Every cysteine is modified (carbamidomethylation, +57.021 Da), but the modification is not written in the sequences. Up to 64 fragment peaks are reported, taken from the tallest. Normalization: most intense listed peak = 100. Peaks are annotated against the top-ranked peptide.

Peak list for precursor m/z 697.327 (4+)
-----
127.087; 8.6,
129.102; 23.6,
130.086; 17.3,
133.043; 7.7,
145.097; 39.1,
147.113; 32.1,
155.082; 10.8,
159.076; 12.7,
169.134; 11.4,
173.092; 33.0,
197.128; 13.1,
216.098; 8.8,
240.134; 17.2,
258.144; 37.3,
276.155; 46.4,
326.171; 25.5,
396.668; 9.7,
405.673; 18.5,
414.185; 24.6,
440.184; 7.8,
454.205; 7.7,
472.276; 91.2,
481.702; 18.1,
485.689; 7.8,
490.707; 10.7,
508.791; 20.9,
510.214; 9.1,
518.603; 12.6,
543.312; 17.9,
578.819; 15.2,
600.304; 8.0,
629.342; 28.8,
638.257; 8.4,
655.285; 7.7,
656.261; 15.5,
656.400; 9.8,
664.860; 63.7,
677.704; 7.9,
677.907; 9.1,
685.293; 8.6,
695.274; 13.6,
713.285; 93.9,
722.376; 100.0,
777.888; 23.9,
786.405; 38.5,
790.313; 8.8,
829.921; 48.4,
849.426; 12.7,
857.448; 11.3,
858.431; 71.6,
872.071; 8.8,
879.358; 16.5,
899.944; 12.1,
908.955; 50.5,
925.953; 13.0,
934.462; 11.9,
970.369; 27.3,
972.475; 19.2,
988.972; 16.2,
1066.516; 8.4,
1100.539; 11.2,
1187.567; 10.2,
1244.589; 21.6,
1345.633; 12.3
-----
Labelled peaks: 722.38 [y14^2] | 713.29 [b8] | 472.28 [y4] | 858.43 [y17^2] | 664.86 [y13^2] | 908.96 [y18^2] | 829.92 [y16^2] | 276.16 [y2] | 145.10 [a2] | 786.41 [y15^2] | 258.14 [y2-H2O] | 173.09 [b2] | 147.11 [y1] | 629.34 [y12^2] | 970.37 [b10] | 326.17 [int PVE] | 777.89 [y15-NH3^2] | 129.10 [y1-H2O] | 405.67 [b9^2] | 543.31 [y5] | 130.09 [y1-NH3] | 988.97 [y19^2] | 656.26 [b7] | 578.82 [y11^2] | 695.27 [b8-H2O] | 197.13 [int PV] | 849.43 [y17-H2O^2] | 159.08 [int TG] | 899.94 [y18-H2O^2] | 169.13 [int PV-CO] | 155.08 [b2-H2O] | 656.40 [y6] | 396.67 [b9-H2O^2] | 216.10 [int SQ] | 872.07 [y26^3] | 685.29 [a8] | 638.26 [b7-H2O] | 485.69 [b10^2] | 454.21 [b5] | 133.04 [C(cam) immonium]
Interpretation: ATSGHSDGPCTGSQDATGRTGELAPVEK, 0.90
Mods: only the fixed ones
Chemical formula: C111H180N36O46S
Backbone bonds with an ion: 18 of 27
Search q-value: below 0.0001
Observed mass: 2785.279 Da
Stretches of unproven order: A1-T2, S3-H5, S6-D7, G18-E22, P25-V26

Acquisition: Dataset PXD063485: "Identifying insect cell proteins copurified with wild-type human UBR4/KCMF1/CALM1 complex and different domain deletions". The biological material was derived from Trichoplusia ni. Recorded for this sample: strain: High Five cells; material: purified recombinant human UBR4/KCMF1/CALM1 complex with copurified insect proteins; extract: HisTrap affinity and size-exclusion purification. Protease used: trypsin. MS instrument: Orbitrap Exploris 480 | fragmentation: HCD.